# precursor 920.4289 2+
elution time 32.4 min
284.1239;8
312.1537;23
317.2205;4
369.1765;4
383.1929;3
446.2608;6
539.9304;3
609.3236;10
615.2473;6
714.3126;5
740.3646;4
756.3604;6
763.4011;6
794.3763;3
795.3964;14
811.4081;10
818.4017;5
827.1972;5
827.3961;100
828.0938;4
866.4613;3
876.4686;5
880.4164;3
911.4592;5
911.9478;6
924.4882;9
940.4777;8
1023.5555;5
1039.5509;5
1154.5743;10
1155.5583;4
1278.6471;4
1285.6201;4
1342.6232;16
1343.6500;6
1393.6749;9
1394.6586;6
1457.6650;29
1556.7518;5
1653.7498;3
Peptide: GEPVDGM[+15.9949]DVLAMYEAVK
ID confidence: 0.85
Also possible: GEPVDGMDVLAM[+15.9949]YEAVK (0.15)
PTMs: oxidation on M7
Elemental formula: C79H126N18O28S2
Theoretical neutral mass: 1838.8430 Da
Precursor error: +0.1 ppm
Explained intensity: 67%
Precursor neutral mass: 1838.843 Da
Residues whose order the peaks leave open: G1-E2, D5-G6, M7-D8, A15-K17
Marked peaks, taking the likeliest candidate: 284.1239 is b3, 312.1537 is int. PVD, 317.2205 is y3, 369.1765 is int. PVDG, 383.1929 is b4, 446.2608 is y4, 609.3236 is y5, 740.3646 is y6, 794.3763 is y7-NH3, 795.3964 is y15-CH4SO(2+), 811.4081 is y7, 827.3961 is y15(2+), 924.4882 is y8, 1023.5555 is y9, 1278.6471 is y12-CH4SO, 1285.6201 is y11, 1393.6749 is y13-CH4SO, 1457.6650 is y13

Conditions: Biological source: Myxococcus xanthus. Sample details: material: cells; treatment: biotin 100 µM and cephalexin 35 µg/ml; time: 4 h; medium: 1% CTT liquid medium; extract: streptavidin enrichment of biotinylated proteins, on-bead tryptic digest. Proteolytic enzyme: trypsin. Recorded with HCD fragmentation (instrument: Orbitrap Exploris 480).